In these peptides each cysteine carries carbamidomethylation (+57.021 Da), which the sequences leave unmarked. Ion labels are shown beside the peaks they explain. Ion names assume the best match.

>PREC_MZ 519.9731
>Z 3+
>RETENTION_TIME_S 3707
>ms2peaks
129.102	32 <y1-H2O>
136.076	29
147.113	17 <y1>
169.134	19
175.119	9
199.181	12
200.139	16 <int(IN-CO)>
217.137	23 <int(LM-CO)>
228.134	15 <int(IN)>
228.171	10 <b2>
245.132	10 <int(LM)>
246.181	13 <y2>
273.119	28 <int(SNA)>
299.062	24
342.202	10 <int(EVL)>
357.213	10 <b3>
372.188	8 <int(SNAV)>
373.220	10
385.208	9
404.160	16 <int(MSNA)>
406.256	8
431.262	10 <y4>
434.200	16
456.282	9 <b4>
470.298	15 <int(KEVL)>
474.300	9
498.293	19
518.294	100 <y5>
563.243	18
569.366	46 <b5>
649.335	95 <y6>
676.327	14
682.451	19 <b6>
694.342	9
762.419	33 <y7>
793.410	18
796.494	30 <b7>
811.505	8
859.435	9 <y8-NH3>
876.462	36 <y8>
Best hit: VKEVLINLMSNAVK [very high]
Modified residues: none; Matched intensity: 72%; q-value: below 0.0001; Species: Sulfurospirillum multivorans; Residues the ladder does not order: V1-K2, N11-A12

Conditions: The study covers Sulfurospirillum multivorans and Sulfurospirillum cavolei NBRC 109482. The sample: material: cells; extract: crude extract, short SDS gel cleanup. Peptides were generated by digestion with trypsin. Fragment spectra were generated by HCD and measured on Orbitrap Fusion.